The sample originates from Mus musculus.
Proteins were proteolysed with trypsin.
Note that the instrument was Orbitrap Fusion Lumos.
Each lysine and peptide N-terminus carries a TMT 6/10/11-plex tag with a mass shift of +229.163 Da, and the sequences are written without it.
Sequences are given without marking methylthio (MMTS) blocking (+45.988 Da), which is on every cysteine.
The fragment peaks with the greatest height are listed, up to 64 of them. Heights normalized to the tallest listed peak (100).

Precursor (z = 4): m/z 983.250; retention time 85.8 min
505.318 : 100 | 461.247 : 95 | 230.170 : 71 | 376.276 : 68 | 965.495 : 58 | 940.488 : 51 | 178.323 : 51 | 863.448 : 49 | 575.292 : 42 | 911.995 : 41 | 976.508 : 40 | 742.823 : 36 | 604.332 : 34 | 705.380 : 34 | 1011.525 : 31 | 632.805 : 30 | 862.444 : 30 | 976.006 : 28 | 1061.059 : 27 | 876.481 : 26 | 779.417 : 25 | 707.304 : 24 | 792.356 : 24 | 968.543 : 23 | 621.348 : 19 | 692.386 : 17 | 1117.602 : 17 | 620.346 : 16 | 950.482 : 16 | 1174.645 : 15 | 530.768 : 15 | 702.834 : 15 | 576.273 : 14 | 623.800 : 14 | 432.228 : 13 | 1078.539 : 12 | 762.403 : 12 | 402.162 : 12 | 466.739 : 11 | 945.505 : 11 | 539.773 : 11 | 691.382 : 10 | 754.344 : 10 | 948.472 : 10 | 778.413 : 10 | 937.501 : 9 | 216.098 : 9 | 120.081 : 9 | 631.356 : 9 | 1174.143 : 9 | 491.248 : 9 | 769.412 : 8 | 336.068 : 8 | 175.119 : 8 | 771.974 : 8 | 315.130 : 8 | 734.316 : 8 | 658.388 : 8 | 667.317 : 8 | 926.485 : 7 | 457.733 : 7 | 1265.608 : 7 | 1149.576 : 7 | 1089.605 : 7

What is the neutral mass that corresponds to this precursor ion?
Take the m/z, subtract 1.00728, multiply what remains by 4, and you get 3928.971 Da.

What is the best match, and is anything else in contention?
NM(+15.99)ITGTSQADCAVLIVAAGVGEFEAGISKN(+0.98)GQTR, probability 98%

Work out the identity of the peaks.
120.081 is immonium F, 175.119 is y1, 216.098 is SQ internal, 230.170 is cleaved tag, 315.130 is QAD internal, 336.068 is ADC internal, 402.162 is SQAD internal, 461.247 is y4, 491.248 is b2, 576.273 is y5, 604.332 is b3, 631.356 is y10 2+, 705.380 is b4, 762.403 is b5, 769.412 is y12 2+, 862.444 is y14 2+, 863.448 is b6, 940.488 is y16 2+, 950.482 is b7, 976.006 is y17 2+, 976.508 is y17 2+ iso1, 1011.525 is y18 2+, 1061.059 is y19 2+, 1078.539 is b8, 1117.602 is y20 2+, 1149.576 is b9, 1174.143 is y21 2+, 1174.645 is y21 2+ iso1

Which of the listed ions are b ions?
b2, b3, b4, b5, b6, b7, b8 and b9.

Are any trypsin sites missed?
The sequence shows 1: after K29.

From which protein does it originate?
Elongation factor 1-alpha 1 (Eef1a1, P10126), residues 101 to 134; the same sequence is also encoded elsewhere (other genes: 1).

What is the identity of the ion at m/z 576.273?
The peak at m/z 576.273 belongs to y5, i.e. the last 5 residues (NGQTR), charge 1+.